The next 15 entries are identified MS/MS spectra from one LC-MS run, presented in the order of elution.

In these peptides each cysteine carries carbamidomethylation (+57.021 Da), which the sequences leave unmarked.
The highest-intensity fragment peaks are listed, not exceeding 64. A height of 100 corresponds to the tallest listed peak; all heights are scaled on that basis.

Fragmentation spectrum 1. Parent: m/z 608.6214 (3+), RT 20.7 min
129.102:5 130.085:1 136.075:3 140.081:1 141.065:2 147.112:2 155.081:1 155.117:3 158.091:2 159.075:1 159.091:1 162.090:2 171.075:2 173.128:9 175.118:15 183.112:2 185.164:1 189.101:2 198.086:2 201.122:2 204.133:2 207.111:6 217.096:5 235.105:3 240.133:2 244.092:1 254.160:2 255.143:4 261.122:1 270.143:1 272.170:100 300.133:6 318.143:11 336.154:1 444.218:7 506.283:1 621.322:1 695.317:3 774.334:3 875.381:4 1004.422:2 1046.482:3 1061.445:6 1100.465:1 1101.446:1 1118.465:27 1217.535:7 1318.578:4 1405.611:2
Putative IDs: {"FSTVGGETGSADTARDPR": "90%"}
Mass error: -1.2 ppm
Order taken from the database: F1-S2, G5-D16
Explained peaks: internal-TG-H2O = 141.065 | y1-NH3+ = 158.091 | internal-TG = 159.075 | internal-TV-CO = 173.128 | y1+ = 175.118 | internal-TV-H2O = 183.112 | internal-TV = 201.122 | a2+ = 207.111 | b2-H2O+ = 217.096 | b2+ = 235.105 | internal-GGE = 244.092 | y2-H2O+ = 254.160 | y2-NH3+ = 255.143 | y2+ = 272.170 | b3-H2O+ = 318.143 | b3+ = 336.154 | internal-DTAR = 444.218 | y14++ = 695.317

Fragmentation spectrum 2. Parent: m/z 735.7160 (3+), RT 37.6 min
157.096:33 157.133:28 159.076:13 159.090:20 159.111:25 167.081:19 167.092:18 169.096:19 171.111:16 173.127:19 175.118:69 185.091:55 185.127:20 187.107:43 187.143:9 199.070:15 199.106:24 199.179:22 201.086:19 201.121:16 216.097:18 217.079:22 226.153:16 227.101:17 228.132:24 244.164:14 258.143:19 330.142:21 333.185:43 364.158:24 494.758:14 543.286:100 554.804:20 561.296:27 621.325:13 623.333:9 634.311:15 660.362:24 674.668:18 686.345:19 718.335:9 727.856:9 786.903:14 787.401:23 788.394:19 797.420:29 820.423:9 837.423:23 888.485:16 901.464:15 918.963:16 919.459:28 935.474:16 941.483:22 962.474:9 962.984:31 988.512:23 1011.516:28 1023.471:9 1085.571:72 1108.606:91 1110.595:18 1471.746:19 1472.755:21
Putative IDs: {"IAPSYTTPEHPTIHVLDASR": "99%"}
Mass error: +1.6 ppm
Order taken from the database: I1-A2, P8-E9, P11-I13, L16-D17, A18-S19
Explained peaks: a2+ = 157.133 | y1+ = 175.118 | b2+ = 185.127 | y4-NH3++ = 216.097 | y3+ = 333.185 | internal-PEH = 364.158 | y5-H2O+ = 543.286 | y10++ = 554.804 | y5+ = 561.296 | y11++ = 623.333 | y6+ = 660.362 | y14++ = 786.903 | y14++ M+1 = 787.401 | y7+ = 797.420 | y15++ = 837.423 | y16++ = 918.963 | y16++ M+1 = 919.459 | y17++ = 962.474 | y10+ = 1108.606 | y13+ = 1471.746 | y13+ M+1 = 1472.755

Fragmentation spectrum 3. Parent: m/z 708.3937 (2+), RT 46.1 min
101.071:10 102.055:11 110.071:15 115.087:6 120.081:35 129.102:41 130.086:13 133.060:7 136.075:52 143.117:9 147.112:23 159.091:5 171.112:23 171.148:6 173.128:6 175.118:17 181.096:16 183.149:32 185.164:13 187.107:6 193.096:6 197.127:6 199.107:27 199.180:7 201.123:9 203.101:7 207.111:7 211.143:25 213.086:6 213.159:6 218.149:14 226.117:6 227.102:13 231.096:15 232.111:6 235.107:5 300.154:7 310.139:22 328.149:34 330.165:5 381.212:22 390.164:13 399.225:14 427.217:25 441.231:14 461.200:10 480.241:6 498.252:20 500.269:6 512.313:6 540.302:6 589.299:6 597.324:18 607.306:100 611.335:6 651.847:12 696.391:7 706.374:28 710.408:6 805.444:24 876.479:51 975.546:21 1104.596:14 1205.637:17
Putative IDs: {"IPTEVAVVPEYAK": "99%"}
Mass error: +1.5 ppm
Order taken from the database: P9-E10
Explained peaks: imm E = 102.055 | y1-H2O+ = 129.102 | y1-NH3+ = 130.086 | imm Y = 136.075 | internal-VA-CO = 143.117 | y1+ = 147.112 | internal-VA = 171.112 | internal-PT-H2O = 181.096 | a2+ = 183.149 | internal-VP = 197.127 | internal-PT = 199.107 | y2-NH3+ = 201.123 | internal-TE-CO = 203.101 | internal-YA-CO = 207.111 | b2+ = 211.143 | internal-TE-H2O = 213.086 | y2+ = 218.149 | internal-PE = 227.102 | internal-TE = 231.096 | internal-YA = 235.107 | internal-EVA = 300.154 | internal-PTE-H2O = 310.139 | internal-PTE = 328.149 | internal-TEV = 330.165 | y3+ = 381.212 | internal-PEY = 390.164 | internal-EVAV = 399.225 | internal-PTEV = 427.217 | b4+ = 441.231 | internal-PEYA = 461.200 | internal-PTEVA = 498.252 | b5+ = 540.302 | y5-H2O+ = 589.299 | internal-PTEVAV = 597.324 | y5+ = 607.306 | b6+ = 611.335 | y12++ = 651.847 | y6+ = 706.374 | b7+ = 710.408 | y7+ = 805.444 | y8+ = 876.479 | y9+ = 975.546 | y10+ = 1104.596 | y11+ = 1205.637

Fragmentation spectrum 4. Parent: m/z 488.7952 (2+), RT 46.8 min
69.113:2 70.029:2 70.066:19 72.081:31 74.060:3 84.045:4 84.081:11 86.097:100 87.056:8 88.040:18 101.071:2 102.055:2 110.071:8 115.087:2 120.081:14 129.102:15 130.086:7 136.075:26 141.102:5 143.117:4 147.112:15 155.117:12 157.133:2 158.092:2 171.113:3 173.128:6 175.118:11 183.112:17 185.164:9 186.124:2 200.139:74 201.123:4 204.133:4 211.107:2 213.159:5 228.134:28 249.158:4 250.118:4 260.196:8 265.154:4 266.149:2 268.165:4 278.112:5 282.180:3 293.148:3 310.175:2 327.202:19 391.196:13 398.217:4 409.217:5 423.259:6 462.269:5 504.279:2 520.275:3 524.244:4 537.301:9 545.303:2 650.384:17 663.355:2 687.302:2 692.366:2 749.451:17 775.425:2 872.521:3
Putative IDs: {"NLVLNYIK": "99%"}
Mass error: +0.5 ppm
Order taken from the database: N1-L2
Explained peaks: imm V = 72.081 | imm K-NH3 = 84.081 | imm L/I = 86.097 | a1+ = 87.056 | y1-H2O+ = 129.102 | y1-NH3+ = 130.086 | imm Y = 136.075 | y1+ = 147.112 | internal-LV-CO = 185.164 | a2+ = 200.139 | b2-NH3+ = 211.107 | internal-LV = 213.159 | b2+ = 228.134 | internal-NY-CO = 250.118 | y2+ = 260.196 | internal-NY = 278.112 | b3-NH3+ = 310.175 | b3+ = 327.202 | internal-LNY = 391.196 | y3+ = 423.259 | internal-LNYI = 504.279 | y4-NH3+ = 520.275 | y4+ = 537.301 | y5+ = 650.384 | y6+ = 749.451

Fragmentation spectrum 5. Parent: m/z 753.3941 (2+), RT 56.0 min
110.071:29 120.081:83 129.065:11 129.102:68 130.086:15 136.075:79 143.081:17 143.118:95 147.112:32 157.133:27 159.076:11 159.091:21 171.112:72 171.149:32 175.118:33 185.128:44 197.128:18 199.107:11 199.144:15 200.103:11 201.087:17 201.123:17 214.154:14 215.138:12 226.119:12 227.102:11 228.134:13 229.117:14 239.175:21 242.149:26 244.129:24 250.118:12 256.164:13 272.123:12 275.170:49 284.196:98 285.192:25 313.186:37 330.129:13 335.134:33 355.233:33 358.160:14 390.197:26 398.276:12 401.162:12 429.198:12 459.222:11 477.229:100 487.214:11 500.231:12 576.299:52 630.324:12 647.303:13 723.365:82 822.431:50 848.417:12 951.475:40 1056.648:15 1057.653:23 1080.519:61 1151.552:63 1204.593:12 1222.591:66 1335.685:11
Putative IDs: {"GIIAAEEVFVSDGAK": "99%"}
Mass error: -2.4 ppm
Order taken from the database: G1-I2, G13-A14
Explained peaks: imm F = 120.081 | internal-GA = 129.065 | y1-H2O+ = 129.102 | y1-NH3+ = 130.086 | internal-AA = 143.081 | a2+ = 143.118 | y1+ = 147.112 | internal-IA-CO = 157.133 | b2+ = 171.112 | internal-IA = 185.128 | internal-AE = 201.087 | y2-NH3+ = 201.123 | internal-EV = 229.117 | internal-IAA = 256.164 | internal-AAE = 272.123 | y3+ = 275.170 | b3+ = 284.196 | internal-AEE = 330.129 | b4+ = 355.233 | internal-EEV = 358.160 | y4+ = 390.197 | internal-AEEV = 429.198 | y5-H2O+ = 459.222 | y5+ = 477.229 | y6+ = 576.299 | y7+ = 723.365 | y8+ = 822.431 | y9+ = 951.475 | y10+ = 1080.519 | y11+ = 1151.552 | y12+ = 1222.591 | y13+ = 1335.685

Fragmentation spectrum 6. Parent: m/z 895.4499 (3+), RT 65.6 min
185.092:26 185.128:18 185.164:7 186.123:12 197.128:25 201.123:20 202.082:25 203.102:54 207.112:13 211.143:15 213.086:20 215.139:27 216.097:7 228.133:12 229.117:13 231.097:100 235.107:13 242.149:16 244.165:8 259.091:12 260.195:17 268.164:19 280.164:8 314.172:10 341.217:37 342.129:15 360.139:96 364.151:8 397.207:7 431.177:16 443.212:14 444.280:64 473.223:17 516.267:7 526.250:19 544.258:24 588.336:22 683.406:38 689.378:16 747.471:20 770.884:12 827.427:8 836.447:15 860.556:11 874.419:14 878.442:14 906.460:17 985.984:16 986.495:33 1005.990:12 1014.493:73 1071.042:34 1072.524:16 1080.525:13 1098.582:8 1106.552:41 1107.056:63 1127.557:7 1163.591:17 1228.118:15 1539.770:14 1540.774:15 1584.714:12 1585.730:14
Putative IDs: {"TEEIALGCGTIGFDRDIFTGSPSLK": "99%"}
Mass error: +4.3 ppm
Order taken from the database: T1-E2, C8-I11, G12-I17, G20-S21, P22-S23, L24-K25
Explained peaks: internal-SP = 185.092 | internal-IA = 185.128 | internal-TI-H2O = 197.128 | internal-SL = 201.123 | a2+ = 203.102 | b2-H2O+ = 213.086 | internal-TI = 215.139 | internal-DI = 229.117 | b2+ = 231.097 | internal-ALG = 242.149 | internal-EE = 259.091 | y2+ = 260.195 | internal-EIA = 314.172 | b3-H2O+ = 342.129 | b3+ = 360.139 | internal-EEIA = 443.212 | y4+ = 444.280 | b4+ = 473.223 | a5+ = 516.267 | b5-H2O+ = 526.250 | b5+ = 544.258 | y6+ = 588.336 | y7+ = 689.378 | y8+ = 836.447 | y18++ = 985.984 | y19-NH3++ = 1005.990 | y19++ = 1014.493 | y20++ = 1071.042 | y21++ = 1106.552 | y21++ M+1 = 1107.056 | y14+ = 1539.770 | y14+ M+1 = 1540.774

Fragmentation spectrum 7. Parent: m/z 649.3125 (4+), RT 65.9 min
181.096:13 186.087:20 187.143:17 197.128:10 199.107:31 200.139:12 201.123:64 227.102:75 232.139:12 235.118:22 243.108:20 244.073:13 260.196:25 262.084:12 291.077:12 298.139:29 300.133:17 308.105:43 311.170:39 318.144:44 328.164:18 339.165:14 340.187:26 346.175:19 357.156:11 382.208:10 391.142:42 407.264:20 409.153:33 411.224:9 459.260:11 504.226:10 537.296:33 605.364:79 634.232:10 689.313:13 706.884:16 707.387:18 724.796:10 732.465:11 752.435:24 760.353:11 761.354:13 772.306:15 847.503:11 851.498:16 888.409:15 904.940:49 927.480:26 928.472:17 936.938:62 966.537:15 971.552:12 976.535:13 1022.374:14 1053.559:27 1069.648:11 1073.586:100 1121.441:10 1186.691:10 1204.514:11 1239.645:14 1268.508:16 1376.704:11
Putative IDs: {"TVFCTIPHM(ox)DHWSDVFPTFLK": "99%"}
Mass error: +2.9 ppm
Order taken from the database: T1-V2, F3-I6, H8-D10, P17-T18, L20-K21
Explained peaks: b2+ = 201.123 | y2+ = 260.196 | internal-FPT-H2O = 328.164 | internal-FPT = 346.175 | internal-FCT-H2O = 391.142 | y3+ = 407.264 | internal-FCT = 409.153 | internal-PTFL = 459.260 | y5+ = 605.364 | y6+ = 752.435 | y7+ = 851.498 | y14++ = 888.409 | y15-CH4SO++ = 904.940 | y15++ = 936.938 | y8+ = 966.537 | y9+ = 1053.559 | y10+ = 1239.645 | y11+ = 1376.704

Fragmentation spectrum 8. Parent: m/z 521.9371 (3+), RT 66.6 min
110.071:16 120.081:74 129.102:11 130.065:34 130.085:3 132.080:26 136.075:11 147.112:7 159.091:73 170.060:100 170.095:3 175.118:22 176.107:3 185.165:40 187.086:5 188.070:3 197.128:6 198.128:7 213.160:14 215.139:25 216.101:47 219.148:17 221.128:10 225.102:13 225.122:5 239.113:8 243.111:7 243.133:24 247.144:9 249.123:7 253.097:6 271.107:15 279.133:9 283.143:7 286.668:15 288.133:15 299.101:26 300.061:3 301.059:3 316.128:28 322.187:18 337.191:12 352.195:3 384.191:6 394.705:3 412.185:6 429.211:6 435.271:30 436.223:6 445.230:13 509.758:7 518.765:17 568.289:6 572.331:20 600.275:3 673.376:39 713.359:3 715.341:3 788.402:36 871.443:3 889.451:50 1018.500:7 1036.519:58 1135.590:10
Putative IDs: {"WELVFTDTHLFR": "99%"}
Mass error: +0.8 ppm
Order taken from the database: W1-E2
Explained peaks: imm H = 110.071 | imm F = 120.081 | imm W = 159.091 | y1+ = 175.118 | internal-LV-CO = 185.165 | internal-LV = 213.160 | internal-EL-CO = 215.139 | internal-VF-CO = 219.148 | internal-FT-CO = 221.128 | internal-EL-H2O = 225.122 | internal-TH = 239.113 | internal-EL = 243.133 | internal-VF = 247.144 | internal-FT = 249.123 | y4++ = 286.668 | a2+ = 288.133 | b2+ = 316.128 | y2+ = 322.187 | y5++ = 337.191 | internal-THL = 352.195 | y6++ = 394.705 | b3+ = 429.211 | y3+ = 435.271 | y7-H2O++ = 436.223 | y7++ = 445.230 | y8-H2O++ = 509.758 | y8++ = 518.765 | y4+ = 572.331 | y5+ = 673.376 | y6+ = 788.402 | y7-H2O+ = 871.443 | y7+ = 889.451 | y8-H2O+ = 1018.500 | y8+ = 1036.519 | y9+ = 1135.590

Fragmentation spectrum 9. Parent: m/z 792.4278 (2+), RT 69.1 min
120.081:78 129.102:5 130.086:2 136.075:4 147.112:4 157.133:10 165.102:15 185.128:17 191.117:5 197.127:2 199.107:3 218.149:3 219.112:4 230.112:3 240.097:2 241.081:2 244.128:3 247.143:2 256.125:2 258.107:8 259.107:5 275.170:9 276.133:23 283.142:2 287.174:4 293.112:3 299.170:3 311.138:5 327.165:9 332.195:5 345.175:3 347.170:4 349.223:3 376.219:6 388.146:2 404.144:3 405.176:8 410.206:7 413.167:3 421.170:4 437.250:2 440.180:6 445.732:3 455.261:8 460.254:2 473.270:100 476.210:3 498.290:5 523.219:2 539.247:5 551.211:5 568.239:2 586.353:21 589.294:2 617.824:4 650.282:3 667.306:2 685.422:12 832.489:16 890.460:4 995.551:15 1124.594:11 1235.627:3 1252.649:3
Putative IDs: {"LAFQEYFVIPTGAK": "99%"}
Mass error: +1.0 ppm
Order taken from the database: L1-A2
Explained peaks: imm F = 120.081 | y1-H2O+ = 129.102 | y1-NH3+ = 130.086 | imm Y = 136.075 | y1+ = 147.112 | a2+ = 157.133 | b2+ = 185.128 | internal-AF-CO = 191.117 | internal-PT = 199.107 | y2+ = 218.149 | internal-AF = 219.112 | internal-TGA = 230.112 | internal-QE-H2O = 240.097 | internal-FV = 247.143 | internal-QE = 258.107 | y3+ = 275.170 | internal-FQ = 276.133 | internal-YF-CO = 283.142 | internal-EY = 293.112 | internal-YF = 311.138 | internal-PTGA = 327.165 | b3+ = 332.195 | internal-AFQ = 347.170 | y4+ = 376.219 | internal-FQE = 405.176 | internal-YFV = 410.206 | internal-QEY = 421.170 | internal-EYF = 440.180 | y5-H2O+ = 455.261 | b4+ = 460.254 | y5+ = 473.270 | internal-AFQE = 476.210 | internal-EYFV = 539.247 | internal-FQEY = 568.239 | y6+ = 586.353 | b5+ = 589.294 | y11-H2O++ = 617.824 | y7+ = 685.422 | y8+ = 832.489 | y9+ = 995.551 | y10+ = 1124.594 | y11-NH3+ = 1235.627 | y11+ = 1252.649

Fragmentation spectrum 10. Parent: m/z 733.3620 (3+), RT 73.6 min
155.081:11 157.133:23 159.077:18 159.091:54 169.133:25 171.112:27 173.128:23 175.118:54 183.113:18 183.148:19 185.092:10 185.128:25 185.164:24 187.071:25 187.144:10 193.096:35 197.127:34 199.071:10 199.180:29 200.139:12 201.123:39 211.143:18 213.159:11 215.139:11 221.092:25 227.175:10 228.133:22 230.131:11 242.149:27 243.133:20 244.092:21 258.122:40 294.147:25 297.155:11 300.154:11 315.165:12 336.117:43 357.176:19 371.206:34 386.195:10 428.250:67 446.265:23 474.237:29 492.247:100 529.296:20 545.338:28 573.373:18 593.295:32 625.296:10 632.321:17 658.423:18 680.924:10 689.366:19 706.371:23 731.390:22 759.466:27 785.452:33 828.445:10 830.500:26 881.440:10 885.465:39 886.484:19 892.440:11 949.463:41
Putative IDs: {"WALLSTDFSEVGGELTPTM(ox)K": "90%"}
Mass error: +1.3 ppm
Order taken from the database: W1-A2, L4-V11, G13-E14, P17-T18, M19-K20
Explained peaks: imm W = 159.091 | a2+ = 230.131 | internal-GGE = 244.092 | b2+ = 258.122 | y2+ = 294.147 | y5++ = 297.155 | internal-GEL = 300.154 | internal-GGEL = 357.176 | b3+ = 371.206 | y4-CH4SO+ = 428.250 | y4-H2O+ = 474.237 | y4+ = 492.247 | y5-CH4SO+ = 529.296 | y5+ = 593.295 | y6+ = 706.371 | y8-CH4SO+ = 828.445 | y9-CH4SO+ = 885.465 | y8+ = 892.440 | y9+ = 949.463

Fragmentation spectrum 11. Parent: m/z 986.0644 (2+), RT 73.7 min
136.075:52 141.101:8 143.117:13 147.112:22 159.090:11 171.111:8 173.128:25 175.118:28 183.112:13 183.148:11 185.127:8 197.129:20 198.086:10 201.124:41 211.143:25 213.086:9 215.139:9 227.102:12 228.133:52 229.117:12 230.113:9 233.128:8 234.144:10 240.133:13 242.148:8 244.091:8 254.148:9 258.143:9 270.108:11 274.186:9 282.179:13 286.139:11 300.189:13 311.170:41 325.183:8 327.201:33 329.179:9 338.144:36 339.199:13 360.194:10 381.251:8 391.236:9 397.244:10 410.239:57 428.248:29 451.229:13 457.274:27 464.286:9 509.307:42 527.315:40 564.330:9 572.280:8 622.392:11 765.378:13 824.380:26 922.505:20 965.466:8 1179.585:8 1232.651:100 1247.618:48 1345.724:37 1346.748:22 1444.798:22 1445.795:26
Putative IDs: {"VGAVTVVLPSVLASDATIMK": "90%"}
Mass error: +1.0 ppm
Order taken from the database: V1-A3, P9-A13, S14-T17, I18-M19
Explained peaks: y1+ = 147.112 | b3+ = 228.133 | internal-VTV-H2O = 282.179 | internal-VTV = 300.189 | b4+ = 327.201 | internal-GAVT = 329.179 | y3+ = 391.236 | internal-VLPS = 397.244 | b5-H2O+ = 410.239 | b5+ = 428.248 | b6-H2O+ = 509.307 | b6+ = 527.315 | y7+ = 765.378 | y12+ = 1232.651 | y13+ = 1345.724 | y14+ = 1444.798 | y14+ M+1 = 1445.795

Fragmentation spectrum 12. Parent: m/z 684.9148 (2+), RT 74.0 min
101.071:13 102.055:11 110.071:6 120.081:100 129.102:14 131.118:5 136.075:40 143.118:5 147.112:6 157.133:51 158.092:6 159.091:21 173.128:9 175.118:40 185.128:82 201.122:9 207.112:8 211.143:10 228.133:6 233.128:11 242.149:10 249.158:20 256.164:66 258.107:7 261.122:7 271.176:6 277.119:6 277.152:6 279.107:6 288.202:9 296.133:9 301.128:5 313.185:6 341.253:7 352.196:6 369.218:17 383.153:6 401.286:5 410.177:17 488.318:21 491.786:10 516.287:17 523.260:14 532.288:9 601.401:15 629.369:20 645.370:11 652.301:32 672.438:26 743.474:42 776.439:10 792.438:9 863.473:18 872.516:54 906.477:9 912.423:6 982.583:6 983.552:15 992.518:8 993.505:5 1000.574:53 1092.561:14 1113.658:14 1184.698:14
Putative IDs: {"ALALQEAALSLLR": "99%"}
Mass error: +1.0 ppm
Order taken from the database: A1-L2
Explained peaks: imm Q = 101.071 | imm E = 102.055 | a2+ = 157.133 | y1-NH3+ = 158.092 | internal-LS-CO = 173.128 | y1+ = 175.118 | b2+ = 185.128 | internal-LS = 201.122 | internal-LQ = 242.149 | b3+ = 256.164 | internal-QE = 258.107 | y2-NH3+ = 271.176 | y2+ = 288.202 | internal-ALQ = 313.185 | y3+ = 401.286 | y4+ = 488.318 | y9-H2O++ = 491.786 | y5+ = 601.401 | y6+ = 672.438 | y7+ = 743.474 | y8+ = 872.516 | y9-NH3+ = 983.552 | y9+ = 1000.574 | y10+ = 1113.658 | y11+ = 1184.698

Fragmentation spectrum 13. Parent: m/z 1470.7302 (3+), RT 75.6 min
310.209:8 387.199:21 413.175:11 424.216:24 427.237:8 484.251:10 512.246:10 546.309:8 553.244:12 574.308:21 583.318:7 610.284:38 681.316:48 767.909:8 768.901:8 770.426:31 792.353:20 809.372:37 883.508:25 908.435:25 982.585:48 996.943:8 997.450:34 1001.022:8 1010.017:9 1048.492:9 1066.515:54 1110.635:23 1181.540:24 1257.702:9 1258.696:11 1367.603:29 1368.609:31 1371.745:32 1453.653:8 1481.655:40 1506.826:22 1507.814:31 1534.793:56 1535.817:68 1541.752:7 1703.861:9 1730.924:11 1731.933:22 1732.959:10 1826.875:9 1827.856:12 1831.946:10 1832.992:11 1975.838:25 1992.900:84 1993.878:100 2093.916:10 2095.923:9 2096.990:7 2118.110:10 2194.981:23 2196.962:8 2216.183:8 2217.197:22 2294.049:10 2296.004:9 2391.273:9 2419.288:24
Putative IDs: {"GVNRFPVLVQFNYPVTWVVTTPSNNVNGEDGTVQAGEYNK": "99%"}
Mass error: -0.7 ppm
Order taken from the database: G1-R4, P6-V7, P14-V15, W17-V18, P22-V26, G28-E29, G31-T32, G36-E37, Y38-K40
Explained peaks: internal-PVL = 310.209 | internal-VTW = 387.199 | internal-PSNN = 413.175 | y3+ = 424.216 | b4+ = 427.237 | internal-PVTW = 484.251 | internal-PSNNV = 512.246 | a5+ = 546.309 | b5+ = 574.308 | internal-PVTWV = 583.318 | y5+ = 610.284 | y6+ = 681.316 | b13++ = 767.909 | b7+ = 770.426 | y7-NH3+ = 792.353 | y7+ = 809.372 | b8+ = 883.508 | y8+ = 908.435 | b9+ = 982.585 | y19++ = 996.943 | b17-NH3++ = 1001.022 | y10-H2O+ = 1048.492 | y10+ = 1066.515 | b10+ = 1110.635 | y11+ = 1181.540 | b11+ = 1257.702 | b11+ M+1 = 1258.696 | y13+ = 1367.603 | y13+ M+1 = 1368.609 | b12+ = 1371.745 | y14+ = 1481.655 | b13+ = 1534.793 | b15+ = 1730.924 | b15+ M+1 = 1731.933 | b16+ = 1831.946 | y19-NH3+ = 1975.838 | y19+ = 1992.900 | y20+ = 2093.916 | y21+ = 2194.981 | b19+ = 2216.183 | y22+ = 2294.049

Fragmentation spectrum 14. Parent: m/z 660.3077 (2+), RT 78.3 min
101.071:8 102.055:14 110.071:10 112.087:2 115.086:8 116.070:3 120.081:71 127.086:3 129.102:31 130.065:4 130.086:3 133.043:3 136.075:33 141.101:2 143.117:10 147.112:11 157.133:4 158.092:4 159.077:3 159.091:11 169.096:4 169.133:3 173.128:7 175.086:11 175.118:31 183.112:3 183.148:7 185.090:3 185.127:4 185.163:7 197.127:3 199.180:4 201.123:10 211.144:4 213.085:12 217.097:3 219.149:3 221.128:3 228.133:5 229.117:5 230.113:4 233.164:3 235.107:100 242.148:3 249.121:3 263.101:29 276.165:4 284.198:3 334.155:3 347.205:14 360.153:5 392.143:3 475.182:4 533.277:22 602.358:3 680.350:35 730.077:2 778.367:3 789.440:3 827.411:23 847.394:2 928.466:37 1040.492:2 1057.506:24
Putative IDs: {"DFETFFWATR": "99%"}
Mass error: +2.0 ppm
Order taken from the database: D1-F2
Explained peaks: imm E = 102.055 | imm R-NH3 = 112.087 | imm F = 120.081 | y1-NH3+ = 158.092 | imm W = 159.091 | y1+ = 175.118 | internal-TF-CO = 221.128 | a2+ = 235.107 | internal-TF = 249.121 | b2+ = 263.101 | y2+ = 276.165 | internal-FW = 334.155 | y3+ = 347.205 | b3+ = 392.143 | b4-H2O+ = 475.182 | y4+ = 533.277 | y5+ = 680.350 | y6+ = 827.411 | y7+ = 928.466 | y8+ = 1057.506

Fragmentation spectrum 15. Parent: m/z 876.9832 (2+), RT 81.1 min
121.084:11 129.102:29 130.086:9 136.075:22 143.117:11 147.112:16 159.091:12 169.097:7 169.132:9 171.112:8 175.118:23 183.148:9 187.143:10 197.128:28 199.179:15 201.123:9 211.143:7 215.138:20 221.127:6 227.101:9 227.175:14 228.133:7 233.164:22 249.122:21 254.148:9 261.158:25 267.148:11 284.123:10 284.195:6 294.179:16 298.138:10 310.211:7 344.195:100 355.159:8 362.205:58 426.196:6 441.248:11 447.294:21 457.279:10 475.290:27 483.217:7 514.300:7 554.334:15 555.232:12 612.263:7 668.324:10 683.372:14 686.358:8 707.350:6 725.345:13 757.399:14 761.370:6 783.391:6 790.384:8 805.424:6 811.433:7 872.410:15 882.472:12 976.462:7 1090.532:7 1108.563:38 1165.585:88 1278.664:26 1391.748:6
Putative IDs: {"LTFLIGPEAQEIFFK": "99%"}
Mass error: +1.2 ppm
Order taken from the database: L1-T2, P7-E8
Explained peaks: y1-H2O+ = 129.102 | y1-NH3+ = 130.086 | internal-IG-CO = 143.117 | y1+ = 147.112 | internal-IG = 171.112 | a2+ = 187.143 | b2-H2O+ = 197.128 | internal-LI-CO = 199.179 | b2+ = 215.138 | internal-TF-CO = 221.127 | internal-PE = 227.101 | internal-LI = 227.175 | internal-FL-CO = 233.164 | internal-TF = 249.122 | internal-FL = 261.158 | internal-GPE = 284.123 | internal-LIG = 284.195 | y2+ = 294.179 | internal-PEA = 298.138 | b3-H2O+ = 344.195 | internal-GPEA = 355.159 | b3+ = 362.205 | internal-PEAQ = 426.196 | y3+ = 441.248 | a4+ = 447.294 | b4-H2O+ = 457.279 | b4+ = 475.290 | y4+ = 554.334 | internal-PEAQEI = 668.324 | y5+ = 683.372 | y6+ = 811.433 | y7+ = 882.472 | y9+ = 1108.563 | y10+ = 1165.585 | y11+ = 1278.664 | y12+ = 1391.748

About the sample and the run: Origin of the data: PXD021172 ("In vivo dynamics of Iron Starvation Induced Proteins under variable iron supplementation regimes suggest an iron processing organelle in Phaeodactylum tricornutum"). The specimen is from Phaeodactylum tricornutum. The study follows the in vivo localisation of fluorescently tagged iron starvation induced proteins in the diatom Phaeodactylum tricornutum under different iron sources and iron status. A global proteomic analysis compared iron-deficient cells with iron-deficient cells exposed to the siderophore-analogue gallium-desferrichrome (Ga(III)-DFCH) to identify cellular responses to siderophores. Cells grown in Mf medium, then 3 days iron-deficient ± 1 µM Ga(III)-DFCH; sonication with digitonin, acetone precipitation, trypsin digestion, ZipTip desalting; nanoLC C18 50 cm, 2 h gradient, Q Exactive Plus, HCD Top20 DDA. Proteolytic enzyme: trypsin. The measurements were made on Q Exactive Plus.